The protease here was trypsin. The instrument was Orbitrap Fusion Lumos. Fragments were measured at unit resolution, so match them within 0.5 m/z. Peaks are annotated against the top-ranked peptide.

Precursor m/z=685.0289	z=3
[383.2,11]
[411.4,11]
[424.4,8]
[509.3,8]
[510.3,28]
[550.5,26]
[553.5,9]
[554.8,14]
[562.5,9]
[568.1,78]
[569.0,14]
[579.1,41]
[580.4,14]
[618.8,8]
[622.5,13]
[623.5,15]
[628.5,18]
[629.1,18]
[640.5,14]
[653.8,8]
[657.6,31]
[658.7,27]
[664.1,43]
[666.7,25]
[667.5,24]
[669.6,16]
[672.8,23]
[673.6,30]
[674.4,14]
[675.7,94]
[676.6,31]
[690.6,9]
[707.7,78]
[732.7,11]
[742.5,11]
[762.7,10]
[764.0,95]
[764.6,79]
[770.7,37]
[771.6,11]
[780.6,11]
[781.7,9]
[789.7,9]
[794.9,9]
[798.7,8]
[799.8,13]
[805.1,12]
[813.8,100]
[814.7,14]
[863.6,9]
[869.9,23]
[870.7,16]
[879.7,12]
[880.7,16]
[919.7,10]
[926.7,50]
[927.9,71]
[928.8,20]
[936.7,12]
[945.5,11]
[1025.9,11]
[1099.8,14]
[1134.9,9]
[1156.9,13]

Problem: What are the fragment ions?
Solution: {"550.5": "y9^2+", "579.1": "y10^2+ +G", "628.5": "y11^2+ +V", "664.1": "y12^2+ +A", "707.7": "y13^2+ +S", "764.0": "y14^2+ +I", "813.8": "y15^2+ +V", "869.9": "y16^2+ +I", "927.9": "y17^2+ +D", "640.5": "b6", "798.7": "b8 +SA", "509.3": "b5-18"}

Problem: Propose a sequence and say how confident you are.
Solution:
1. QADIVISAVGPAQIHDQYK (confident)

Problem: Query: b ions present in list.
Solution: b6 and b8.

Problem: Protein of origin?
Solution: NmrA-like domain-containing protein (SELMODRAFT_159626, D8SZ88), residues 74 to 92.